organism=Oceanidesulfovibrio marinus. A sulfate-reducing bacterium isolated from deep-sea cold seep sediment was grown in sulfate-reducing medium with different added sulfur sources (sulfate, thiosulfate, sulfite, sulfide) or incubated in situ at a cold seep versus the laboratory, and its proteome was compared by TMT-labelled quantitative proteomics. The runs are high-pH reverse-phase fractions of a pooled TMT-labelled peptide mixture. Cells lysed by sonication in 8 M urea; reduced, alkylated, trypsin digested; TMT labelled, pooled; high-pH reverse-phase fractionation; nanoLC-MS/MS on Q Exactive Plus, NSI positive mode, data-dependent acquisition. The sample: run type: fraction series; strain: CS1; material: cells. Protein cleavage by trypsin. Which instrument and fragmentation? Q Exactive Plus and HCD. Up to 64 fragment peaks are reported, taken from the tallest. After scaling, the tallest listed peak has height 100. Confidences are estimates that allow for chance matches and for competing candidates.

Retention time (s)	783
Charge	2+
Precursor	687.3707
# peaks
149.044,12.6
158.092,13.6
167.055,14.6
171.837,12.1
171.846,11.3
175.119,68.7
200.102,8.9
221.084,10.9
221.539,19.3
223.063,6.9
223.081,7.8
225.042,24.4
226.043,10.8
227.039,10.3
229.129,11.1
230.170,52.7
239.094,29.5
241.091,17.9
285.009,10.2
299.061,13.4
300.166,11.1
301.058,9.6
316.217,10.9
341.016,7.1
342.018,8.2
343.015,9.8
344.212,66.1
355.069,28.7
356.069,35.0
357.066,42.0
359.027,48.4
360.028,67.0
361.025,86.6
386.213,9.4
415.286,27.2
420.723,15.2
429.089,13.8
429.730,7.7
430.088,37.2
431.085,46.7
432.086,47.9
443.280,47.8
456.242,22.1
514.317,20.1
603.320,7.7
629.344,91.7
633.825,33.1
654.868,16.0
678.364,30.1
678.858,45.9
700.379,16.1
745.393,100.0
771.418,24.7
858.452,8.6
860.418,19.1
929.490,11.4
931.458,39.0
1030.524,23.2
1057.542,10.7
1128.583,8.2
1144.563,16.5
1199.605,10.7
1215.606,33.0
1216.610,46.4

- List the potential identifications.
  (+229.16)-NVAN(+0.98)AASAQAAR (prob. 99%)

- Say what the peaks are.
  {"158.092": "y1-NH3", "175.119": "y1", "200.102": "int(AQ)", "229.129": "y2-NH3", "230.170": "whole tag", "300.166": "y3-NH3", "316.217": "a1", "344.212": "b1", "415.286": "a2", "443.280": "b2", "514.317": "b3", "603.320": "y6", "629.344": "b4", "678.364": "precursor-H2O^2", "678.858": "precursor-NH3^2", "700.379": "b5", "745.393": "y8", "771.418": "b6", "858.452": "b7", "860.418": "y9", "929.490": "b8", "931.458": "y10", "1030.524": "y11", "1057.542": "b9", "1128.583": "b10"}